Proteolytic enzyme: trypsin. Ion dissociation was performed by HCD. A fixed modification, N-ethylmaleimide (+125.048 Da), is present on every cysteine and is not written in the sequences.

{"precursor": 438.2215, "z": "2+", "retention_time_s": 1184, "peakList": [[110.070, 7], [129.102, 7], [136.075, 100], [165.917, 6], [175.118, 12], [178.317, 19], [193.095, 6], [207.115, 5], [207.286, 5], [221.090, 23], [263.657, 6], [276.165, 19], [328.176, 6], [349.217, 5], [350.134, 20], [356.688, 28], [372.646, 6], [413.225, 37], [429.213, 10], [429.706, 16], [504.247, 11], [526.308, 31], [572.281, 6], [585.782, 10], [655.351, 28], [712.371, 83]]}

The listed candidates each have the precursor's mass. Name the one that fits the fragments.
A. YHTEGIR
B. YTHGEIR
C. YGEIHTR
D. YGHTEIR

YGEIHTR, choice C. Matched fragment ions of the b and y series: 3 for A, 3 for B, 11 for C and 6 for D.

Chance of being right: 99%
Annotation: {"110.070": "imm H", "136.075": "imm Y", "175.118": "y1", "193.095": "a2", "221.090": "b2", "263.657": "y4²⁺", "276.165": "y2", "328.176": "y5²⁺", "350.134": "b3", "356.688": "y6²⁺", "413.225": "y3", "429.213": "p-H2O²⁺", "429.706": "p-NH3²⁺", "526.308": "y4", "655.351": "y5", "712.371": "y6"}